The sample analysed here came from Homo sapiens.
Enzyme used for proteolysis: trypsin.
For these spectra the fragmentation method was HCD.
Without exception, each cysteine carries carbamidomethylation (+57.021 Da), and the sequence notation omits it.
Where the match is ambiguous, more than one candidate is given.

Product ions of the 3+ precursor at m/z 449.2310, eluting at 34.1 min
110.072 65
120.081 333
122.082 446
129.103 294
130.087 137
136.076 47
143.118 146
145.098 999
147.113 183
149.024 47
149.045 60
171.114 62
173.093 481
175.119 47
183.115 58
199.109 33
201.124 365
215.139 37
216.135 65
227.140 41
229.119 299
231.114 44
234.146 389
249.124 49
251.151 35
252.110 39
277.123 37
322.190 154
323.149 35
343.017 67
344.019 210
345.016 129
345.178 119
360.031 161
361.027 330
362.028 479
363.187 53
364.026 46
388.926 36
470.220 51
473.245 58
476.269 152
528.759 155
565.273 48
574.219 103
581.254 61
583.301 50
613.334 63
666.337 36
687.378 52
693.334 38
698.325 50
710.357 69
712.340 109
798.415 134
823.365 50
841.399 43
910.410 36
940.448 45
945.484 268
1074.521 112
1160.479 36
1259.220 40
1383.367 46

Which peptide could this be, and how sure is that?
- TAVEFANHLESK (99%)

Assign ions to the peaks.
145.098 -> a2; 173.093 -> b2; 234.146 -> y2; 201.124 -> int(VE-CO); 120.081 -> Imm-F; 229.119 -> int(VE); 129.103 -> y1-H2O; 945.484 -> y8; 147.113 -> y1; 528.759 -> y9-H2O++; 476.269 -> y4; 143.118 -> int(AV-CO); 130.087 -> y1-NH3; 798.415 -> y7; 345.178 -> y3-H2O; 1074.521 -> y9; 710.357 -> y6-NH3; 216.135 -> y2-H2O; 110.072 -> Imm-H; 613.334 -> y5; 171.114 -> int(AV); 473.245 -> y8++; 363.187 -> y3; 470.220 -> int(FANH); 252.110 -> int(NH); 323.149 -> int(ANH); 251.151 -> int(HL)

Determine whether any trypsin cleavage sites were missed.
Missed sites: 0.

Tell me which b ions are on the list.
b2.

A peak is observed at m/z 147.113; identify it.
The peak at m/z 147.113 belongs to y1, i.e. the last residue (K), charge 1+.